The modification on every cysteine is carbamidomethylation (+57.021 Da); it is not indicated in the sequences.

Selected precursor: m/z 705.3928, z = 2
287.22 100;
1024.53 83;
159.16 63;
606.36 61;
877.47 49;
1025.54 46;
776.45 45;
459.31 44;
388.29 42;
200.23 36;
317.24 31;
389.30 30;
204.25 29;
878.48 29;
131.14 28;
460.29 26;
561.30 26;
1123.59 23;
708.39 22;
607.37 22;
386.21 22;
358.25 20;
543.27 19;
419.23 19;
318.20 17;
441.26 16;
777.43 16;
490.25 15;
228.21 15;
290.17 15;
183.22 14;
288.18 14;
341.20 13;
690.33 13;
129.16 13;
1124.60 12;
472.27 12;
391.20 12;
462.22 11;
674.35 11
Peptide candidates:
* SAQVFTAVFAALGK | high, 99%
PTMs: none
Explained intensity: 70%
Backbone bonds with an ion: 10 of 13
Source protein: Dihydropteroate synthase (Tery_0697, Q118E2)
Position in protein: 266-279
Neutral mass: 1408.771 Da
Marked peaks:
ion	m/z
y1-H2O	129.16
a2	131.14
b2	159.16
y2	204.25
b3	287.22
y3	317.24
a4	358.25
b4	386.21
y4	388.29
y5-H2O	441.26
y5	459.31
y6	606.36
y6 13C	607.37
y8	776.45
y8 13C	777.43
y9	877.47
y9 13C	878.48
y10	1024.53
y10 13C	1025.54
y11	1123.59
y11 13C	1124.60

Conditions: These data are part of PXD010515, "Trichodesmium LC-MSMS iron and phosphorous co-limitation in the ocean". Sample origin: Trichodesmium erythraeum IMS101. Conditions of this sample: strain: IMS101. The digestion used trypsin. Recorded on Orbitrap Fusion. Fragments were measured at unit resolution, so match them within 0.5 m/z.